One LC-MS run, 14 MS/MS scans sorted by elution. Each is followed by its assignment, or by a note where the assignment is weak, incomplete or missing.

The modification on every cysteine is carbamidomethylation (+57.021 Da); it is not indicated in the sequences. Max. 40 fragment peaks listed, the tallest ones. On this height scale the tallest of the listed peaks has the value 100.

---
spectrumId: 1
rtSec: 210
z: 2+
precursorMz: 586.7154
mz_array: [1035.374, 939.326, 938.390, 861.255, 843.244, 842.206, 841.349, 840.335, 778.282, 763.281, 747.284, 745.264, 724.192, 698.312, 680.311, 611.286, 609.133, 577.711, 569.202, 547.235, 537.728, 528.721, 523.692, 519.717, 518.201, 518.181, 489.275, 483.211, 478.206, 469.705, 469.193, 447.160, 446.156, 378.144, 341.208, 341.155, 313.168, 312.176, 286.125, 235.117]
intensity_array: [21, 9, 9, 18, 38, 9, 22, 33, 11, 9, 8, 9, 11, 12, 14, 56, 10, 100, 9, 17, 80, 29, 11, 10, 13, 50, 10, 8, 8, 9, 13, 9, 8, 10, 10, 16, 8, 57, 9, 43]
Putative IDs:
1. HPCS[Phospho]PSDHR	0.99
Modified residues: phosphorylation on S4; Calculated monoisotopic mass: 1171.4230 Da; Matched intensity: 63%; Source protein: Serine/arginine-rich splicing factor 12 (SRSF12, Q8WXF0); Precursor neutral mass: 1171.416 Da
Fragment ions:
235.12	b2
312.18	y2
469.19	y8-H3PO4(2+)
518.18	y8(2+)
537.73	precursor-H3PO4(2+)
577.71	precursor-H2O(2+)
611.29	y5
680.31	y6-H3PO4
724.19	int(PCS[Phospho]PSD)
763.28	b7-H3PO4
778.28	y6
840.34	y7-H3PO4
843.24	b7-H2O
861.26	b7

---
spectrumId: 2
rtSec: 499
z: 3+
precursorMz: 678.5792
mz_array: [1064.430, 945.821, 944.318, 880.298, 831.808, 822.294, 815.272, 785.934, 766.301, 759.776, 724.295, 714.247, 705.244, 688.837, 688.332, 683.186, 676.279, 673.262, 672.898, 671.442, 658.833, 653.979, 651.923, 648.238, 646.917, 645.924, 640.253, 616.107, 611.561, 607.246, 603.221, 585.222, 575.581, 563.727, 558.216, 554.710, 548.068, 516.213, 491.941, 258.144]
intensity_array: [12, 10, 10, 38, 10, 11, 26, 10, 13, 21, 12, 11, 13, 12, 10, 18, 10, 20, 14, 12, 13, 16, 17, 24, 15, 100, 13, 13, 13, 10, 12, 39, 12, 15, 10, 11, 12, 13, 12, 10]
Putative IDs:
1. DREDS[Phospho]PERCSDSDEEK	0.90
Modified residues: phosphorylation on S5; Calculated monoisotopic mass: 2032.7317 Da; Matched intensity: 45%; Source protein: Clathrin interactor 1 (CLINT1, Q14677); Precursor neutral mass: 2032.716 Da
Fragment ions:
258.14	y2-H2O
516.21	b4
554.71	y9-NH3(2+)
585.22	b5-H3PO4
607.25	y5
645.92	precursor-H3PO4(3+)
672.90	precursor-NH3(3+)
676.28	y11(2+)
705.24	y6-NH3
714.25	b11(2+)
759.78	y12(2+)
766.30	b13-H3PO4(2+)
815.27	b13(2+)
944.32	b15(2+)

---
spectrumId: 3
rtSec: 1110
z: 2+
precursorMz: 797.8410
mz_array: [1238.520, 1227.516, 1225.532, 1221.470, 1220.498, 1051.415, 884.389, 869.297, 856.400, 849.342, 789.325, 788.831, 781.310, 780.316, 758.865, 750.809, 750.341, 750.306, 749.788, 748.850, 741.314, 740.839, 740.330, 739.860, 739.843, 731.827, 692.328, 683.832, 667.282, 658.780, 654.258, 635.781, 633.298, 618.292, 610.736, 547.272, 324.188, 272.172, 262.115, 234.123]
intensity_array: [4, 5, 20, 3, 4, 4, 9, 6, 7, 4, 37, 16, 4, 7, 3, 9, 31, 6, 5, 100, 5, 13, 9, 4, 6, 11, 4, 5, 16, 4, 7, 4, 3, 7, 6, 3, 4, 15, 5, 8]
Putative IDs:
1. NFIGNSNHGSQS[Phospho]PR	0.80
2. NFIGNSNHGS[Phospho]QSPR	0.10
Source protein: Histone-lysine N-methyltransferase MECOM (MECOM, Q03112); Precursor neutral mass: 1593.667 Da
Fragment ions, assuming the first:
234.12	a2
262.12	b2
272.17	y2
610.74	y11(2+)
618.29	y12-H3PO4(2+)
633.30	b6
654.26	y5
658.78	y12-NH3(2+)
667.28	y12(2+)
731.83	y13-H2O(2+)
748.85	precursor-H3PO4(2+)
788.83	precursor-H2O(2+)
789.33	precursor-NH3(2+)
856.40	a8
884.39	b8
1220.50	y11
1225.53	b12-H3PO4

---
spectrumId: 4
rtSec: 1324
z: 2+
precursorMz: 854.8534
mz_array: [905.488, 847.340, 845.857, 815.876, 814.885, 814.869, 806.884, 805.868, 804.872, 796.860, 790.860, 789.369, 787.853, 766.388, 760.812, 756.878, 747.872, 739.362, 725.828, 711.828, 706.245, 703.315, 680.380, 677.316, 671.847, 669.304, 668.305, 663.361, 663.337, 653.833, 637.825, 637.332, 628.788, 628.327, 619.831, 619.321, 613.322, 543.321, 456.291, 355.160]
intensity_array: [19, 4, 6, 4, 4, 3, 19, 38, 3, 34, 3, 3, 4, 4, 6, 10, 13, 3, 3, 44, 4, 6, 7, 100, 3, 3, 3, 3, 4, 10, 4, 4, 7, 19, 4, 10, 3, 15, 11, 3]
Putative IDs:
1. TSS[Phospho]PPSS[Phospho]PQHSPALR	0.85
2. TSS[Phospho]PPS[Phospho]SPQHSPALR	0.15
Modified residues: phosphorylation on S3 and phosphorylation on S7; Calculated monoisotopic mass: 1707.7019 Da; Matched intensity: 62%; Source protein: PR domain zinc finger protein 2 (PRDM2, Q13029); Precursor neutral mass: 1707.692 Da
Fragment ions, assuming the first:
355.16	b4-H3PO4
456.29	y4
543.32	y5
628.33	y12-H3PO4(2+)
628.79	y11(2+)
668.31	y12-H2O(2+)
677.32	y12(2+)
680.38	y6
706.25	b7-H3PO4
711.83	y13-H3PO4(2+)
760.81	y13(2+)
805.87	precursor-H3PO4(2+)
905.49	y8

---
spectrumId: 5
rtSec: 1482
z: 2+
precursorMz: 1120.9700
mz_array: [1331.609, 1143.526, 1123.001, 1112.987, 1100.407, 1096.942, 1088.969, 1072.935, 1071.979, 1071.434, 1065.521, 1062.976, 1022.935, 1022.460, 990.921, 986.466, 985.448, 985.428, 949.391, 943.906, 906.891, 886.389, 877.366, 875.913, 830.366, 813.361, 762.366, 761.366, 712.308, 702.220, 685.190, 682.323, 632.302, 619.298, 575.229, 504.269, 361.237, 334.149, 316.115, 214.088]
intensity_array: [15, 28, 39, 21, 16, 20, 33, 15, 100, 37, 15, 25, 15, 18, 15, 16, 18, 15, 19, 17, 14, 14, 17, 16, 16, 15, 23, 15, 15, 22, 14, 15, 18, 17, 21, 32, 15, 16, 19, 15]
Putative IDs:
1. VM[Oxidation]SS[Phospho]SNPDLAGTHSAADEEVK	0.35
2. VM[Oxidation]SSS[Phospho]NPDLAGTHSAADEEVK	0.35
3. VM[Oxidation]S[Phospho]SSNPDLAGTHSAADEEVK	0.15
Source protein: Dedicator of cytokinesis protein 8 (DOCK8, Q8NF50); Precursor neutral mass: 2239.925 Da
Fragment ions, assuming the first:
316.12	int(ADE)
334.15	b3
504.27	y4
619.30	y5
685.19	b6-NH3
702.22	b6
761.37	y7
949.39	b19-H3PO4(2+)
985.45	y9
1022.46	y20-H3PO4(2+)
1071.43	y20(2+)
1071.98	precursor-H3PO4(2+)
1088.97	precursor-CH4SO(2+)
1143.53	y11

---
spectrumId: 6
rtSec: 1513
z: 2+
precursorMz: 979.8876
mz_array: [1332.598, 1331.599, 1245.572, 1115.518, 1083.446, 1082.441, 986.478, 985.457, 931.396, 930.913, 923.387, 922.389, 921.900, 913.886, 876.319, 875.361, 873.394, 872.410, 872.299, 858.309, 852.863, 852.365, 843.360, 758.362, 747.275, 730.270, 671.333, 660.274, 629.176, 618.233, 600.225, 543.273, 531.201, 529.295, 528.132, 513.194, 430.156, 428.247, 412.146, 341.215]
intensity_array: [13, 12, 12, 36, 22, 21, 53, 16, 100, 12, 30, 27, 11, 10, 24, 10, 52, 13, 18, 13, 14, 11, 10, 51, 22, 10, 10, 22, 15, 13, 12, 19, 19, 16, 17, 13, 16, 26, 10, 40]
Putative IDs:
1. S[Phospho]ASSDTSEELNSQDSPPK	0.40
2. SAS[Phospho]SDTSEELNSQDSPPK	0.25
3. SASS[Phospho]DTSEELNSQDSPPK	0.20
4. SASSDTS[Phospho]EELNSQDSPPK	0.05
Source protein: Na(+)/H(+) exchange regulatory cofactor NHE-RF1 (NHERF1, O14745); Precursor neutral mass: 1957.761 Da
Fragment ions, assuming the first:
341.22	y3
428.25	y4
430.16	b5-H3PO4
528.13	b5
531.20	b6-H3PO4
543.27	y5
618.23	b7-H3PO4
629.18	b6
671.33	y6
747.28	b8-H3PO4
758.36	y7
852.37	y16-NH3(2+)
852.86	y16-NH3(2+) 13C
872.41	y8
876.32	b9-H3PO4

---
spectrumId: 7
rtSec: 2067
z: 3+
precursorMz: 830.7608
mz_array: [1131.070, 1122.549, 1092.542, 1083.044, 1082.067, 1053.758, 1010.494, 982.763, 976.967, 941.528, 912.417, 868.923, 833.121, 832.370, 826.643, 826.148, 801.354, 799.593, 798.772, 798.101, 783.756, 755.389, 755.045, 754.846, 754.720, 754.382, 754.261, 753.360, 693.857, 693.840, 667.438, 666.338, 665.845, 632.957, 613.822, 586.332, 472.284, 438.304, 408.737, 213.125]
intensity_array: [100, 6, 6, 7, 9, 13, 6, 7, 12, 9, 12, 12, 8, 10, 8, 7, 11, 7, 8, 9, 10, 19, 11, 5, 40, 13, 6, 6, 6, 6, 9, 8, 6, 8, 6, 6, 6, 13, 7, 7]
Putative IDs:
1. TKPIVKPQTS[Phospho]PEYGQGINPISR	0.80
2. TKPIVKPQT[Phospho]SPEYGQGINPISR	0.10
3. none of these	0.10
Source protein: Double-stranded RNA-binding protein Staufen homolog 1 (STAU1, O95793); Precursor neutral mass: 2489.261 Da
Fragment ions, assuming the first:
213.13	b2-NH3
472.28	y4
586.33	y5
665.85	y12(2+)
667.44	b6
693.86	b12(2+)
754.38	y20(3+)
798.10	precursor-H3PO4(3+)
912.42	y16(2+)
941.53	y9
1082.07	y20-H3PO4(2+)
1122.55	y20-NH3(2+)
1131.07	y20(2+)

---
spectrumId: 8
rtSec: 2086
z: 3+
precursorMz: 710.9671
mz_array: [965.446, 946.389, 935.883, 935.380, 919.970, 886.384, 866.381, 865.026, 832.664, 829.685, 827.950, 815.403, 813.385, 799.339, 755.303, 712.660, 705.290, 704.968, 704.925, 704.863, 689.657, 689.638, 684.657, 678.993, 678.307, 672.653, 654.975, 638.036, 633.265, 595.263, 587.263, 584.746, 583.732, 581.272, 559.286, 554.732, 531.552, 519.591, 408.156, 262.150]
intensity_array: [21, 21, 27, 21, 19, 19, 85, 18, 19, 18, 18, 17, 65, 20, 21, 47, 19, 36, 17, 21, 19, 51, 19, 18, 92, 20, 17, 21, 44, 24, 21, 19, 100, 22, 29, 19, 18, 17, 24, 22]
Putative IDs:
1. HS[Phospho]SNPPLESHVGWVM[Oxidation]DSR	0.60
2. HSS[Phospho]NPPLESHVGWVM[Oxidation]DSR	0.25
Source protein: La-related protein 1 (LARP1, Q6PKG0); Precursor neutral mass: 2129.879 Da
Fragment ions, assuming the first:
262.15	y2
408.16	b4-H3PO4
583.73	b10(2+)
633.27	b11(2+)
678.31	precursor-H3PO4(3+)
689.64	precursor-CH4SO(3+)
704.97	precursor-H2O(3+)
705.29	precursor-NH3(3+)
813.39	y14(2+)
866.38	y7
886.38	b16-H3PO4(2+)
935.38	b16(2+)
935.88	b16(2+) 13C
965.45	y8

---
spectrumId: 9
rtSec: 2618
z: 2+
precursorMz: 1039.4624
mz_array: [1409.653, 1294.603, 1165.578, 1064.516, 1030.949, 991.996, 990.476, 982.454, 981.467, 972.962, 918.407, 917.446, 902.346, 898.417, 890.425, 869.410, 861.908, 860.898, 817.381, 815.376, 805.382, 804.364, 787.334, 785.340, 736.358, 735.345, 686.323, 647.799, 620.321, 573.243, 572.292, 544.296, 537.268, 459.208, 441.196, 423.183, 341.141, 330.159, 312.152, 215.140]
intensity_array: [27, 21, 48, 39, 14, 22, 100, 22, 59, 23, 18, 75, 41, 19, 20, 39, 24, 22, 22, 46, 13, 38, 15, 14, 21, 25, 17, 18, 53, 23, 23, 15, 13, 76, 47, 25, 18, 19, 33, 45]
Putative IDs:
1. EISELNETFLS[Phospho]DSEKEK	0.98
Modified residues: phosphorylation on S11; Calculated monoisotopic mass: 2076.9140 Da; Matched intensity: 70%; Source protein: GRIP and coiled-coil domain-containing protein 2 (GCC2, Q8IWJ2); Precursor neutral mass: 2076.910 Da
Fragment ions:
215.14	a2
312.15	b3-H2O
441.20	b4-H2O
459.21	b4
544.30	a5
572.29	b5
573.24	y9-NH3(2+)
620.32	y5
647.80	y11-H3PO4(2+)
686.32	b6
735.35	y6
804.36	y7-H3PO4
815.38	b7
869.41	y15-H3PO4(2+)
898.42	b8-H2O
902.35	y7
917.45	y8-H3PO4
918.41	y15(2+)
990.48	precursor-H3PO4(2+)
1030.95	precursor-NH3(2+)
1064.52	y9-H3PO4
1165.58	y10-H3PO4
1294.60	y11-H3PO4

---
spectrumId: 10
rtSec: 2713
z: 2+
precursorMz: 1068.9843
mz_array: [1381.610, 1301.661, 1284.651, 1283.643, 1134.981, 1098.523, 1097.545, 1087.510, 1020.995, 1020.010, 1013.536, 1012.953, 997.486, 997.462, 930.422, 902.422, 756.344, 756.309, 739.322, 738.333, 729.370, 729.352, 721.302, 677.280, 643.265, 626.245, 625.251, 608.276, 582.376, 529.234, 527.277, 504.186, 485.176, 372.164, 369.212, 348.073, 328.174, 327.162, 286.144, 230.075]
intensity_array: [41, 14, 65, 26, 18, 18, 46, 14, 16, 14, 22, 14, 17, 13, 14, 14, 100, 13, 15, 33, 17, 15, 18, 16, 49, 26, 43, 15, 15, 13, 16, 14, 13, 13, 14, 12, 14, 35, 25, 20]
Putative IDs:
1. NDSPTQIPVSSDVCRLT[Phospho]PA	0.50
2. NDSPTQIPVSS[Phospho]DVCRLTPA	0.05
3. none of these	0.45
Precursor neutral mass: 2135.954 Da
Fragment ions, assuming the first:
230.08	b2
625.25	b6-H2O
626.25	b6-NH3
643.27	b6
738.33	b7-H2O
739.32	b7-NH3
756.34	b7
902.42	y16-NH3(2+)
1020.01	precursor-H3PO4(2+)
1087.51	y10-H3PO4
1283.64	y12-H3PO4
1381.61	y12

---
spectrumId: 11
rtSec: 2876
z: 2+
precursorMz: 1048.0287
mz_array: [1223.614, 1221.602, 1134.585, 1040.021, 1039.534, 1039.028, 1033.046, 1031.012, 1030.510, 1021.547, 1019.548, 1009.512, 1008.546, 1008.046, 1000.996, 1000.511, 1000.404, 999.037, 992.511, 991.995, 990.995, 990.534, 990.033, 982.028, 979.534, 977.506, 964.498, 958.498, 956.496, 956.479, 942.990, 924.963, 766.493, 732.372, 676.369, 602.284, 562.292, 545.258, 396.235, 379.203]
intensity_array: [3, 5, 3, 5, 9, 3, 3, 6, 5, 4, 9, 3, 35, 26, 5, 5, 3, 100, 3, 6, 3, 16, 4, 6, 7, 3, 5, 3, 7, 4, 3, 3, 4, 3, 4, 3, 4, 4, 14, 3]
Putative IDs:
1. LRGS[Phospho]GPLLSDSGSLLATGSAR	0.85
2. none of these	0.15
Modified residues: phosphorylation on S4; Calculated monoisotopic mass: 2094.0470 Da; Matched intensity: 45%; Source protein: Adhesion G protein-coupled receptor A2 (ADGRA2, Q96PE1); Precursor neutral mass: 2094.043 Da
Fragment ions:
396.24	b4-H3PO4
545.26	y6-NH3
562.29	y6
602.28	b12-NH3(2+)
999.04	precursor-H3PO4(2+)
1019.55	y11
1039.03	precursor-H2O(2+)
1039.53	precursor-NH3(2+)
1134.59	y12
1221.60	y13

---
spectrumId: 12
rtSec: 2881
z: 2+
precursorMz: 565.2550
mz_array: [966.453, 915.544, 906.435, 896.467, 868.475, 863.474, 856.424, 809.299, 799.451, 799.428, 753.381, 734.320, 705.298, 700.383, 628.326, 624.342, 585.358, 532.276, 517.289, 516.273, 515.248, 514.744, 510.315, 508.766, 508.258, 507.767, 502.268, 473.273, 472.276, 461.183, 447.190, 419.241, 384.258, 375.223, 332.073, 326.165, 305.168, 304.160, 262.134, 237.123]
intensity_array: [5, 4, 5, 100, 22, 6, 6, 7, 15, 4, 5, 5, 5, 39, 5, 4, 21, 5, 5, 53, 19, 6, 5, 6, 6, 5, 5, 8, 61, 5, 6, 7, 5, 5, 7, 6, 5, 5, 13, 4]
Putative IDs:
1. YS[Phospho]VDIPLDK	0.99
Modified residues: phosphorylation on S2; Calculated monoisotopic mass: 1128.5104 Da; Matched intensity: 45%; Source protein: Large ribosomal subunit protein eL27 (RPL27, P61353); Precursor neutral mass: 1128.495 Da
Fragment ions:
375.22	y3
447.19	b4-H3PO4
472.28	y4
516.27	precursor-H3PO4(2+)
585.36	y5
700.38	y6
799.45	y7
868.48	y8-H3PO4
966.45	y8

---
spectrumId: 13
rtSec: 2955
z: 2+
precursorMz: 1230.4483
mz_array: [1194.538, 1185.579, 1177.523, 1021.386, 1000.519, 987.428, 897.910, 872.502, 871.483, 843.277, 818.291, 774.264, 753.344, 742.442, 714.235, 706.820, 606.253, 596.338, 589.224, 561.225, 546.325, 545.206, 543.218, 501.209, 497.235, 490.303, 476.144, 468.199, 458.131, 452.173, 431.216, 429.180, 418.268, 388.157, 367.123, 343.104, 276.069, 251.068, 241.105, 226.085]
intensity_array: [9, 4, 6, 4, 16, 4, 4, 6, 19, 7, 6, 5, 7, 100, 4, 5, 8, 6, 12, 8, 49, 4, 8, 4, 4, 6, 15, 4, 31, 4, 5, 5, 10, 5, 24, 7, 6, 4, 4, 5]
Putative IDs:
1. EACDLCS[Phospho]DFS[Phospho]DEEPVGATGIK	0.90
Modified residues: phosphorylation on S7 and phosphorylation on S10; Calculated monoisotopic mass: 2458.8947 Da; Matched intensity: 60%; Source protein: DNA excision repair protein ERCC-6-like 2 (ERCC6L2, Q5T890); Precursor neutral mass: 2458.882 Da
Fragment ions:
343.10	b3-H2O
418.27	y4
458.13	b4-H2O
476.14	b4
546.33	y6
589.22	b5
742.44	y8
818.29	b7-H3PO4
871.48	y9
1000.52	y10

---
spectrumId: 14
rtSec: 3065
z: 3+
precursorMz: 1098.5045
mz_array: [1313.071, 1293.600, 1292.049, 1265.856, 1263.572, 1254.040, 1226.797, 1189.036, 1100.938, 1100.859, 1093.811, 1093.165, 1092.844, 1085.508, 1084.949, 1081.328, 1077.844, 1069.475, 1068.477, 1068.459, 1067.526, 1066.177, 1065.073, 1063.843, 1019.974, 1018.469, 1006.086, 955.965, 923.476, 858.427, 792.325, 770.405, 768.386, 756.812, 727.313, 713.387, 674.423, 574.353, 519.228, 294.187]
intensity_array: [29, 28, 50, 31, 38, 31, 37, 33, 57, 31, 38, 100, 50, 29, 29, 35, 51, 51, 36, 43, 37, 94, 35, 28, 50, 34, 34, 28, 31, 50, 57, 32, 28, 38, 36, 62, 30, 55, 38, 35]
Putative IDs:
1. M[Oxidation]PLLELGGETTPPLSTERS[Phospho]PEAVGSECPSR	0.40
2. M[Oxidation]PLLELGGETTPPLS[Phospho]TERSPEAVGSECPSR	0.10
3. none of these	0.50
Precursor neutral mass: 3292.492 Da
Fragment ions, assuming the first:
519.23	y4
713.39	b6
770.41	b7
792.33	y7
1068.48	y19(2+)
1254.04	y23-NH3(2+)

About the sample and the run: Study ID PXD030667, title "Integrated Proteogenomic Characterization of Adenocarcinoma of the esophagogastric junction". Source organism: Homo sapiens. The enzyme used for digestion was trypsin. Tandem mass spectra were obtained on autoflex.